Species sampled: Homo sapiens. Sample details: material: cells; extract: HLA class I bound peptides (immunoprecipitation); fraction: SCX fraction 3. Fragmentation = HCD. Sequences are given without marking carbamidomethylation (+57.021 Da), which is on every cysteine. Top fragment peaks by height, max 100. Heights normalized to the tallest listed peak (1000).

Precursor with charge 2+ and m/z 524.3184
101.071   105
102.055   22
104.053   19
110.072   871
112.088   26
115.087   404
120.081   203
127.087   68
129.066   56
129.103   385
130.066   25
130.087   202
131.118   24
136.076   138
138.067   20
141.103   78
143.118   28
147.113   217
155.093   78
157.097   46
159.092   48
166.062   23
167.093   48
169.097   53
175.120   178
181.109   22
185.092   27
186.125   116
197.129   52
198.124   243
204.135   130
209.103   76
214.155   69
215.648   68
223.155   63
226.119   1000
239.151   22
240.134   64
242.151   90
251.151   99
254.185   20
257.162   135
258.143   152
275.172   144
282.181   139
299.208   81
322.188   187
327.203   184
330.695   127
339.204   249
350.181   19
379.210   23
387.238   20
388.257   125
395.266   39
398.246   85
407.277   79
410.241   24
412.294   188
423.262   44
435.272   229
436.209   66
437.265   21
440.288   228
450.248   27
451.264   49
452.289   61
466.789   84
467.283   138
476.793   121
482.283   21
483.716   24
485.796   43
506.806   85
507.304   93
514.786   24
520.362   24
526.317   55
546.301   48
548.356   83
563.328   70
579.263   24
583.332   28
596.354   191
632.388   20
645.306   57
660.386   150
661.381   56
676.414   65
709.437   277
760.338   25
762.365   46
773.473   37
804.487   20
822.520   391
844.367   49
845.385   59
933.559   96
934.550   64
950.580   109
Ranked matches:
* PQIIAHIQK, probability 0.99
Molecular formula: C48H82N14O12
Calculated monoisotopic mass: 1046.6237 Da
Mass error: -1.4 ppm
Bonds covered: 7 of 8
Measured neutral mass: 1046.622 Da
Residues the ladder does not order: A5-H6
Identified fragments: 226.119 b2 | 110.072 immonium H | 822.520 y7 | 129.103 y1-H2O | 709.437 y6 | 339.204 b3 | 198.124 a2 | 435.272 internal IIAH | 147.113 y1 | 130.087 y1-NH3 | 596.354 y5 | 322.188 internal IAH | 258.143 y2-NH3 | 660.386 b6 | 275.172 y2 | 467.283 y8-NH3++ | 257.162 y2-H2O | 330.695 b6++ | 388.257 y3 | 950.580 y8 | 101.071 immonium Q | 251.151 internal HI | 933.559 y8-NH3 | 507.304 y4-H2O | 242.151 internal QI | 209.103 internal AH | 214.155 internal QI-CO | 223.155 internal HI-CO | 452.289 b4 | 451.264 b8++ | 773.473 b7 | 450.248 internal AHIQ | 379.210 internal HIQ | 181.109 internal AH-CO | 632.388 a6 | 387.238 b7++